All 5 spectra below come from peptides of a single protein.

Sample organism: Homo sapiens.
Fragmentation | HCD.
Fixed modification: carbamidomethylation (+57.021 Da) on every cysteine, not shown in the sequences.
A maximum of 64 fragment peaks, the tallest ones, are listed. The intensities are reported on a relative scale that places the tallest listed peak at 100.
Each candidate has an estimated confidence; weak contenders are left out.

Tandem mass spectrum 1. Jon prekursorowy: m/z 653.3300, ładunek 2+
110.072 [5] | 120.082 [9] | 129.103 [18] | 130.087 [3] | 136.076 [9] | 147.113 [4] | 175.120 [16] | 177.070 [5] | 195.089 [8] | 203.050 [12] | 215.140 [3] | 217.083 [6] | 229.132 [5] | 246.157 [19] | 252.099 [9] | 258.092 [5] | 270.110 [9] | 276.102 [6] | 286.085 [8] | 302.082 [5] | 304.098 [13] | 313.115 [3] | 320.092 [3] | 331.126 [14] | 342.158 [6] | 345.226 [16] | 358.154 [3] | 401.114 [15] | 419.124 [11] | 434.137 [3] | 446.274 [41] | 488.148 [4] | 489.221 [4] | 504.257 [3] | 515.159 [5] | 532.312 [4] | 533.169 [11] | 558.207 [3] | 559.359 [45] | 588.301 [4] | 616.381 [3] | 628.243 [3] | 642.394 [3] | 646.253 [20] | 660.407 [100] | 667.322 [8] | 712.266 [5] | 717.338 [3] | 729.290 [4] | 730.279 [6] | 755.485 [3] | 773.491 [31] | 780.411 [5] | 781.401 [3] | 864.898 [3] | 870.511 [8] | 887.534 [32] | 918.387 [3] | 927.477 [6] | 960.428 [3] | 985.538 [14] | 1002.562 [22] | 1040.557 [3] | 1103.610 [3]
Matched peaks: 175.120 [y(1) +R]; 246.157 [y(2) +A]; 345.226 [y(3) +V]; 446.274 [y(4) +T]; 559.359 [y(5) +L]; 660.407 [y(6) +T]; 773.491 [y(7) +L]; 887.534 [y(8) +N]; 1002.562 [y(9) +D]; 1103.610 [y(10) +T]; 203.050 [b(1) +(ac)-C]; 304.098 [b(2) +T]; 419.124 [b(3) +D]; 533.169 [b(4) +N]; 646.253 [b(5) +L]; 229.132 [y(2)-NH3]; 642.394 [y(6)-H2O]; 755.485 [y(7)-H2O]; 870.511 [y(8)-NH3]; 985.538 [y(9)-NH3]; 286.085 [b(2)-H2O]; 401.114 [b(3)-H2O]; 515.159 [b(4)-H2O]; 628.243 [b(5)-H2O]; 729.290 [b(6)-H2O]; 730.279 [b(6)-NH3]; 276.102 [a(2)]; 215.140 [internal-LT]; 217.083 [internal-TD]; 313.115 [internal-TDN-H2O]; 331.126 [internal-TDN]
ID: (ac)-CTDNLTLTVAR
Estimated confidence: confident

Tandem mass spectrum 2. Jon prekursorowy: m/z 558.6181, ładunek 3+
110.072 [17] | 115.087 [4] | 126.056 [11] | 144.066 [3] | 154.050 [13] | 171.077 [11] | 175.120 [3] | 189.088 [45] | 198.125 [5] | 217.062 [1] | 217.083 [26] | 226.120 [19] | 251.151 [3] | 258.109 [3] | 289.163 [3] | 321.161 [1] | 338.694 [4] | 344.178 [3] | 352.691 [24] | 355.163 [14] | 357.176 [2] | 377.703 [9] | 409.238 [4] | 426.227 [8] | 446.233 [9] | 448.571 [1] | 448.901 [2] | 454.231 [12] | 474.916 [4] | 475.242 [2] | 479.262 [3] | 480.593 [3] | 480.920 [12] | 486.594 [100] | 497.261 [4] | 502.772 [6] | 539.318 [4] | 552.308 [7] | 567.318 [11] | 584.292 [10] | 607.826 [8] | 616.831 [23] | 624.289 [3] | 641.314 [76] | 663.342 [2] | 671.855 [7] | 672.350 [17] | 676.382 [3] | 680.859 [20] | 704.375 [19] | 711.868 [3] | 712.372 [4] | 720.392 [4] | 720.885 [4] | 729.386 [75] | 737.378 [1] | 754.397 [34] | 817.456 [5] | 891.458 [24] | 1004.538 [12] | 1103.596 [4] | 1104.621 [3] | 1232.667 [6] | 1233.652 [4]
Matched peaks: 175.120 [y(1) +R]; 289.163 [y(2) +N]; 426.227 [y(3) +H]; 497.261 [y(4) +A]; 584.292 [y(5) +S]; 641.314 [y(6) +G]; 321.161 [y(6)++]; 754.397 [y(7) +I]; 377.703 [y(7)++]; 891.458 [y(8) +H]; 446.233 [y(8)++]; 1004.538 [y(9) +L]; 502.772 [y(9)++]; 552.308 [y(10)++ +V]; 616.831 [y(11)++ +E]; 680.859 [y(12)++ +Q]; 729.386 [y(13)++ +P]; 486.594 [y(13)+++]; 217.083 [b(2) +SE]; 624.289 [y(6)-NH3]; 737.378 [y(7)-NH3]; 607.826 [y(11)-H2O++]; 671.855 [y(12)-H2O++]; 672.350 [y(12)-NH3++]; 189.088 [a(2)]; 198.125 [internal-PQ-CO]; 226.120 [internal-PQ]; 251.151 [internal-LH]; 258.109 [internal-QE]; 355.163 [internal-EPQ]; 357.176 [internal-QEV]; 454.231 [internal-PQEV]; 479.262 [internal-EVLH]; 567.318 [internal-PQEVL]; 704.375 [internal-PQEVLH]; 110.072 [imm. H]
ID: SEPQEVLHIGSAHNR
Estimated confidence: confident

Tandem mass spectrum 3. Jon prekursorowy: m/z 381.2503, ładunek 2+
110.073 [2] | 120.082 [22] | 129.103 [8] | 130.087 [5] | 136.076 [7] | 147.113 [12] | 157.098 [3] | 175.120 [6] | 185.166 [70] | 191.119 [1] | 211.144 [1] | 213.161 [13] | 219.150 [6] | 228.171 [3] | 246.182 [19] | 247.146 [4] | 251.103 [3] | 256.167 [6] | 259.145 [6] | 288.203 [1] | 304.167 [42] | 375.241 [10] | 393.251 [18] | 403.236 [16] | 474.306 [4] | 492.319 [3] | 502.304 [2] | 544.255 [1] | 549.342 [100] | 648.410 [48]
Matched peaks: 147.113 [y(1) +K]; 246.182 [y(2) +V]; 393.251 [y(3) +F]; 492.319 [y(4) +V]; 549.342 [y(5) +G]; 648.410 [y(6) +V]; 213.161 [b(2) +IV]; 129.103 [y(1)-H2O]; 130.087 [y(1)-NH3]; 228.171 [y(2)-H2O]; 375.241 [y(3)-H2O]; 474.306 [y(4)-H2O]; 185.166 [a(2)]; 157.098 [internal-VG]; 219.150 [internal-VF-CO]; 247.146 [internal-VF]; 256.167 [internal-VGV]; 304.167 [internal-GVF]; 403.236 [internal-VGVF]; 120.082 [imm. F]
ID: IVGVFVK
Estimated confidence: confident

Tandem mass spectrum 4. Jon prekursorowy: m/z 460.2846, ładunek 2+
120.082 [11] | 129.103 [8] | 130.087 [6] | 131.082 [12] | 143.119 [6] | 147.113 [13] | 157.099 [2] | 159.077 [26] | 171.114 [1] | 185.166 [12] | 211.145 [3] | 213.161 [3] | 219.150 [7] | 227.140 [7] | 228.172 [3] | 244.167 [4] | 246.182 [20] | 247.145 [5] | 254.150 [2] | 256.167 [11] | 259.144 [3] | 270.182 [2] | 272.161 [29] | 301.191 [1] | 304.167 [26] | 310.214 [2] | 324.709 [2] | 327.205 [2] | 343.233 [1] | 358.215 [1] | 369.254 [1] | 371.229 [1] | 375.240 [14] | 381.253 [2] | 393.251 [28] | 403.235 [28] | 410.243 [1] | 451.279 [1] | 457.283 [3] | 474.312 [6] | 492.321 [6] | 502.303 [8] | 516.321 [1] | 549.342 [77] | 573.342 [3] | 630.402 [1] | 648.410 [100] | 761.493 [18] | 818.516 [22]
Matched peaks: 147.113 [y(1) +K]; 246.182 [y(2) +V]; 393.251 [y(3) +F]; 492.321 [y(4) +V]; 549.342 [y(5) +G]; 648.410 [y(6) +V]; 324.709 [y(6)++]; 761.493 [y(7) +I]; 381.253 [y(7)++]; 818.516 [y(8) +G]; 159.077 [b(2) +TG]; 272.161 [b(3) +I]; 371.229 [b(4) +V]; 129.103 [y(1)-H2O]; 130.087 [y(1)-NH3]; 228.172 [y(2)-H2O]; 375.240 [y(3)-H2O]; 474.312 [y(4)-H2O]; 254.150 [b(3)-H2O]; 410.243 [b(5)-H2O]; 131.082 [a(2)]; 244.167 [a(3)]; 343.233 [a(4)]; 451.279 [parent-H2O++]; 143.119 [internal-GI-CO]; 157.099 [internal-VG]; 171.114 [internal-GI]; 185.166 [internal-IV-CO]; 213.161 [internal-IV]; 219.150 [internal-VF-CO]; 247.145 [internal-VF]; 256.167 [internal-VGV]; 270.182 [internal-GIV]; 304.167 [internal-GVF]; 327.205 [internal-GIVG]; 369.254 [internal-IVGV]; 403.235 [internal-VGVF]; 120.082 [imm. F]
ID: TGIVGVFVK
Estimated confidence: confident

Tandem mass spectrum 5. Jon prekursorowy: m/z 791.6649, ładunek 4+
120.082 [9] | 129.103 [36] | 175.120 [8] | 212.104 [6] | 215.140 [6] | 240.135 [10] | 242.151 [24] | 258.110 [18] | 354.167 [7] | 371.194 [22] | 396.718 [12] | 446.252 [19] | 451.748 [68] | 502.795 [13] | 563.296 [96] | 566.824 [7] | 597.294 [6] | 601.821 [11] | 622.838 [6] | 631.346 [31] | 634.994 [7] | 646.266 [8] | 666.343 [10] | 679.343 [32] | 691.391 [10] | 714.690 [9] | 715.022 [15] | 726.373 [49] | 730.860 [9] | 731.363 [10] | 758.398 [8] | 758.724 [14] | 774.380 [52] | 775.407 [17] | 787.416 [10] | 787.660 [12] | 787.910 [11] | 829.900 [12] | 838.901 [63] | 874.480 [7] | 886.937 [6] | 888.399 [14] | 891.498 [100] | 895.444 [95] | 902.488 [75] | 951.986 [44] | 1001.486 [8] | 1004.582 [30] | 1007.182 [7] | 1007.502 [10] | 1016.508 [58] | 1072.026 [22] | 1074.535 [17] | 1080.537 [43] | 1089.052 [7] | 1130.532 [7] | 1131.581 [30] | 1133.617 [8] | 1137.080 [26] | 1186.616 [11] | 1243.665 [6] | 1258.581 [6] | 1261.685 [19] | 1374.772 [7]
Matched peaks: 175.120 [y(1) +R]; 563.296 [y(5)]; 691.391 [y(6) +K]; 902.488 [y(8) +PN]; 451.748 [y(8)++]; 1074.535 [y(10) +GD]; 601.821 [y(11)++ +K]; 666.343 [y(12)++ +E]; 730.860 [y(13)++ +E]; 774.380 [y(14)++ +S]; 838.901 [y(15)++ +E]; 895.444 [y(16)++ +L]; 597.294 [y(16)+++]; 951.986 [y(17)++ +I]; 634.994 [y(17)+++]; 1016.508 [y(18)++ +E]; 1080.537 [y(19)++ +Q]; 1137.080 [y(20)++ +L]; 1186.616 [y(21)++ +V]; 679.343 [b(6)]; 396.718 [b(7)++ +L]; 891.498 [b(8) +V]; 446.252 [b(8)++]; 1004.582 [b(9) +L]; 502.795 [b(9)++]; 566.824 [b(10)++ +Q]; 1261.685 [b(11) +E]; 631.346 [b(11)++]; 1374.772 [b(12) +I]; 1131.581 [b(20)++]; 829.900 [y(15)-H2O++]; 886.937 [y(16)-NH3++]; 1007.502 [y(18)-H2O++]; 1072.026 [y(19)-NH3++]; 240.135 [b(2)-NH3]; 775.407 [b(7)-NH3]; 1243.665 [b(11)-H2O]; 622.838 [b(11)-NH3++]; 787.416 [parent-NH3++++]; 212.104 [internal-PN]; 242.151 [internal-LQ]; 258.110 [internal-QE]; 371.194 [internal-LQE]; 120.082 [imm. F]; 731.363 [y(13)++ iso1]; 787.660 [parent-NH3++++ iso1]; 787.910 [parent-NH3++++ iso2]
ID: KQSTSFLVLQEILESEEKGDPNKPSGFR
Estimated confidence: confident

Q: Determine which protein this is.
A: PDZ and LIM domain protein 1 (PDLIM1, O00151).

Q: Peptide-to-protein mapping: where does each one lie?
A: CTDNLTLTVAR (73-83), SEPQEVLHIGSAHNR (108-122), KQSTSFLVLQEILESEEKGDPNKPSGFR (211-238), TGIVGVFVK (265-273), IVGVFVK (267-273).

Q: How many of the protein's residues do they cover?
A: The sequence coverage is 63 of 329 residues, equal to 19%.